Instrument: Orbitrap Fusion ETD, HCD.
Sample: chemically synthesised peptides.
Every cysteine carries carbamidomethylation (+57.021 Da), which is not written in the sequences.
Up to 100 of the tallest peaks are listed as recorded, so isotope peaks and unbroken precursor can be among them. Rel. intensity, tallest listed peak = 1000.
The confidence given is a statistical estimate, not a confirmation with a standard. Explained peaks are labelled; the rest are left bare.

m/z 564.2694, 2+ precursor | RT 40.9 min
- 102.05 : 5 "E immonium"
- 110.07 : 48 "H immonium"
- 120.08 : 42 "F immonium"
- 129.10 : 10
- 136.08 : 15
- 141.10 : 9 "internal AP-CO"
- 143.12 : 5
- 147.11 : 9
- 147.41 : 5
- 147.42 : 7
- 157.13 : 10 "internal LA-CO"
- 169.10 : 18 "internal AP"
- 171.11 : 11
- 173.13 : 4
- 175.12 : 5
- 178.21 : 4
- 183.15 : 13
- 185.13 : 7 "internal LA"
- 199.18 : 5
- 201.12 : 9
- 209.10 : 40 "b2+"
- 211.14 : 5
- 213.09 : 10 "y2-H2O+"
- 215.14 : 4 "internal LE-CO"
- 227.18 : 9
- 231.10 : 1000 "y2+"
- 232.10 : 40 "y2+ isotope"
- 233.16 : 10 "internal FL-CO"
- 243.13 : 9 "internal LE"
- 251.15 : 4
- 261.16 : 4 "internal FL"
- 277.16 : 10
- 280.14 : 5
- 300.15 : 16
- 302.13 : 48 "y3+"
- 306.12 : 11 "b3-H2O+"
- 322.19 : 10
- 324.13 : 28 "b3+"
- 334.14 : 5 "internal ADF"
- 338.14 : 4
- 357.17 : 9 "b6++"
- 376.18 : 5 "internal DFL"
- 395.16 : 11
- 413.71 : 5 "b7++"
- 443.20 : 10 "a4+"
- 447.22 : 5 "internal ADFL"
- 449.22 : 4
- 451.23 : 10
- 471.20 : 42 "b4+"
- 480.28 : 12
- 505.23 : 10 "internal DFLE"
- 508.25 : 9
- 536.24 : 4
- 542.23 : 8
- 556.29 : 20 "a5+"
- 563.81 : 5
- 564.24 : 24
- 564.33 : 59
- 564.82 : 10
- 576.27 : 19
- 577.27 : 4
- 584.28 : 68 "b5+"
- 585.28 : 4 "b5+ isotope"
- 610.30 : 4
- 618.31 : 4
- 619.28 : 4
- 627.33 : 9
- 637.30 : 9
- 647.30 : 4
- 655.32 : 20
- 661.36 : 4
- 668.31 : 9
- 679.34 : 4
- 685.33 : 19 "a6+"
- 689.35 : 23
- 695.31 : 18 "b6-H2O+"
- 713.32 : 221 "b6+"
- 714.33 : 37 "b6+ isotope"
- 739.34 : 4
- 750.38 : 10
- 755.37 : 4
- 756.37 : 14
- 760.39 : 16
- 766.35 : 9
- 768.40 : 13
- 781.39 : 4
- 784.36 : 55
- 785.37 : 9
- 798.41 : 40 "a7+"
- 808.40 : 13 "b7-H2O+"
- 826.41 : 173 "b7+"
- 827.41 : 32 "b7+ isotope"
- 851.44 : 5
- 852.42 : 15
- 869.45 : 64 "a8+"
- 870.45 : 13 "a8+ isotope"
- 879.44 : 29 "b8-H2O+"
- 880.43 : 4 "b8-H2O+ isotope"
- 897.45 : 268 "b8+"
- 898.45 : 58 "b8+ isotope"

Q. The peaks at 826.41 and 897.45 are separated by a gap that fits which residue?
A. Gap of 71.04 observed, consistent with residue mass 71.04 for alanine (A).

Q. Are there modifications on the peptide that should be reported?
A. No, none to report.

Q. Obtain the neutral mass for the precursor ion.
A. Using (m/z − 1.00728) × 2, the mass is 1126.524 Da.

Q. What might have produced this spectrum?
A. HADFLELAPD
Confidence in the match: 99%
Other contenders: none

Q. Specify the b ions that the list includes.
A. b2, b3, b4, b5, b6, b7 and b8.